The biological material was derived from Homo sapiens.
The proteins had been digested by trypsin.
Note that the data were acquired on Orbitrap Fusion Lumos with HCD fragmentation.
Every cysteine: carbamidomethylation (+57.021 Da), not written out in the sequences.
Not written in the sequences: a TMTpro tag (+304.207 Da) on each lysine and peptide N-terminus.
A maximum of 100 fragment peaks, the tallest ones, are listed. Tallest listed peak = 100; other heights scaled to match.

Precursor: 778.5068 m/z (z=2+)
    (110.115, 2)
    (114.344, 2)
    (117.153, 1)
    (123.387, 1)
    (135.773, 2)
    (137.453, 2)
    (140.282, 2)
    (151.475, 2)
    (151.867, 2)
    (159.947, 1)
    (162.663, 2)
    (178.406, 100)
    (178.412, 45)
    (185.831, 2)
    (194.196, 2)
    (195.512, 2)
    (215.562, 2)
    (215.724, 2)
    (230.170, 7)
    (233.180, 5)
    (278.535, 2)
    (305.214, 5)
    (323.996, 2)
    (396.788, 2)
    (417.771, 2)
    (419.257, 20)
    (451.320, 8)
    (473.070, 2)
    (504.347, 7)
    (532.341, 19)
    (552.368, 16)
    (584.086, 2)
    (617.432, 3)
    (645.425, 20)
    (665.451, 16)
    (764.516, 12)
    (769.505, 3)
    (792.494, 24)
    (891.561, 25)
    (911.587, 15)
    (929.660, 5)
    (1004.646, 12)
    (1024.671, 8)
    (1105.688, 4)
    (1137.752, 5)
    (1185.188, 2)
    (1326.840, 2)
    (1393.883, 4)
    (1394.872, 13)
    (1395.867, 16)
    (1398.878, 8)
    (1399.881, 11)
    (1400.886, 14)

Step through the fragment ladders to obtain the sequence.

A precursor at m/z 778.5068 with charge 2+ means a neutral mass of 1554.999 Da.

Here is the y series, read from the C-terminus and starting from water plus a proton (19.018):
y1 451.320: +432.302 = K(+304.21)
y2 552.368: +101.048 = T
y3 665.451: +113.083 = L/I
y4 764.516: +99.065 = V
y5 911.587: +147.071 = F
y6 1024.671: +113.084 = L/I
y7 1137.752: +113.081 = L/I
Last y -> MH+ (whole peptide): 418.25 = N with the terminal +304.21

We read the b series from the N-terminus, starting from a proton (1.007):
b1 419.257: +418.250 = N with the terminal +304.21
b2 532.341: +113.084 = L/I
b3 645.425: +113.084 = L/I
b4 792.494: +147.069 = F
b5 891.561: +99.067 = V
b6 1004.646: +113.085 = L/I
b7 1105.688: +101.042 = T
Last b -> MH+ - H2O (whole peptide): 432.31 = K(+304.21)

The matched sequence, NILFVITK, has a theoretical mass of 1554.999 Da. The ladders do not distinguish L from I.

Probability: 0.99
Labelled peaks: b5 at 891.561, b4 at 792.494, b1 at 419.257, b3 at 645.425, b2 at 532.341, y2 at 552.368, y3 at 665.451, y5 at 911.587, b6 at 1004.646, y4 at 764.516, y1 at 451.320, y6 at 1024.671, a2 at 504.347, y7 at 1137.752, cleaved tag at 305.214, b7 at 1105.688, a3 at 617.432, precursor-H2O²⁺ at 769.505